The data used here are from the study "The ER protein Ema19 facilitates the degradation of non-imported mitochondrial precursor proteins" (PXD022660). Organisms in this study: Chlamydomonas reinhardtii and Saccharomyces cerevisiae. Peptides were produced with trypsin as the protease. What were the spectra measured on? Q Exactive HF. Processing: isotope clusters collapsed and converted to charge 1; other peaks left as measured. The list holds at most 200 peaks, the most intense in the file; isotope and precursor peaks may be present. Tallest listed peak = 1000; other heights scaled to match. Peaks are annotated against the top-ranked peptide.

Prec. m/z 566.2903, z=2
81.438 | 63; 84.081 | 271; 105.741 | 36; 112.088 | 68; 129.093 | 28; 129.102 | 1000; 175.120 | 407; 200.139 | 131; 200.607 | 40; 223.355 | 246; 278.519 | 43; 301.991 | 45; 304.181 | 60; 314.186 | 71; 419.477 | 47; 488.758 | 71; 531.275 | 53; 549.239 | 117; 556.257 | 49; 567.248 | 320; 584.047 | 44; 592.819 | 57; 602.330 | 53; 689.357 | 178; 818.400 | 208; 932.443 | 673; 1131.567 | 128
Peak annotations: 175.120 = y1, 602.330 = y5, 689.357 = y6, 818.400 = y7, 932.443 = y8, 200.139 = b2, 314.186 = b3, 84.081 = imm(K-NH3), 112.088 = imm(R-NH3)
First choice: AKNESAQIDR
Confidence: 0.99
Modified residues: none; Calculated monoisotopic mass: 1130.5680 Da; Mass error: -1.7 ppm; Cleavages seen: 5 of 9; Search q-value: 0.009; From protein: Nucleolar protein NET1 (NET1, P47035); Neutral mass: 1130.566 Da; Order not fixed by the main ion series: A1-K2, A6-D9